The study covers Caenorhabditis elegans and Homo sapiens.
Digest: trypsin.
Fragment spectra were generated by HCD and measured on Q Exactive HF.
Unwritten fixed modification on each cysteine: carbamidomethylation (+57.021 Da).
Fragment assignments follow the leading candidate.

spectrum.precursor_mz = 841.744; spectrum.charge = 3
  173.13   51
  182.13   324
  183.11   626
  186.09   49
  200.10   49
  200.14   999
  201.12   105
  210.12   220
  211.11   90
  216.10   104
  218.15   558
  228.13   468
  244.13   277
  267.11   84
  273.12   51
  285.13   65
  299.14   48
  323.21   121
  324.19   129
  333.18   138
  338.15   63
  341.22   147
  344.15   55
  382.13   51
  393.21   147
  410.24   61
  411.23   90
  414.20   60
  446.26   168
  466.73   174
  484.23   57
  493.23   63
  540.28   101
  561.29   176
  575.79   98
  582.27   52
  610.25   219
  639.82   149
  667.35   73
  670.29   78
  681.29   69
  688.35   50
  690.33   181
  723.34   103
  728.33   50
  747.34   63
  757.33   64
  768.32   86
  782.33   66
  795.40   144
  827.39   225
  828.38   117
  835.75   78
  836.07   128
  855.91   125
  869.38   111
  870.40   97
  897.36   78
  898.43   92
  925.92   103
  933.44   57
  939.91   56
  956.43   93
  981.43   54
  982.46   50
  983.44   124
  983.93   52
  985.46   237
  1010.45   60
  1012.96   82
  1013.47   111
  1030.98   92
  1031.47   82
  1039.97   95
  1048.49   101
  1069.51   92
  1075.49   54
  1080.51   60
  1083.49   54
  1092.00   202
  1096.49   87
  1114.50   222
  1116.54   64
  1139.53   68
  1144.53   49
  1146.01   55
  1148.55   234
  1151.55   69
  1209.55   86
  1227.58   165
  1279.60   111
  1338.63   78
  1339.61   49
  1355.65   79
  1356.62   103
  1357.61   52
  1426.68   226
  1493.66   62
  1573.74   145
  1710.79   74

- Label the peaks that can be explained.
  - y2, 218.15
- y3, 333.18
- y4, 446.26
- y5, 561.29
- y6, 690.33
- y7, 827.39
- y7²⁺, 414.20
- y8, 898.43
- y9, 985.46
- y9²⁺, 493.23
- y10, 1114.50
- y11, 1227.58
- y12, 1355.65
- y13, 1426.68
- y14, 1573.74
- y15, 1710.79
- y15²⁺, 855.91
- y18²⁺, 1012.96
- y19²⁺, 1048.49
- y20²⁺, 1092.00
- y20³⁺, 728.33
- y21²⁺, 1148.55
- b2, 228.13
- b3, 341.22
- y2-NH3, 201.12
- y9-H2O²⁺, 484.23
- y10-H2O, 1096.49
- y12-NH3, 1338.63
- y19-NH3²⁺, 1039.97
- y20-NH3²⁺, 1083.49
- y21-H2O²⁺, 1139.53
- b2-H2O, 210.12
- b2-NH3, 211.11
- b3-H2O, 323.21
- b3-NH3, 324.19
- b4-H2O, 410.24
- b4-NH3, 411.23
- b7-NH3, 667.35
- b8-H2O, 795.40
- b9-NH3, 933.44
- b9-H2O²⁺, 466.73
- b10-NH3, 1080.51
- b11-NH3, 1151.55
- b11-H2O²⁺, 575.79
- b12-NH3, 1279.60
- b12-H2O²⁺, 639.82
- b19-NH3²⁺, 1030.98
- b21-H2O²⁺, 1144.53
- a2, 200.14
- prec-H2O³⁺, 835.75
- prec-NH3³⁺, 836.07
- internal-AN, 186.09
- internal-AQ, 200.10
- internal-EH, 267.11
- internal-SAN, 273.12
- internal-HF, 285.13
- internal-AEH, 338.15
- internal-HED, 382.13
- y18²⁺ M+1, 1013.47

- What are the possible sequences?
  QVLSANAEHFAQIESAHEDIDAK
Posterior probability: 99%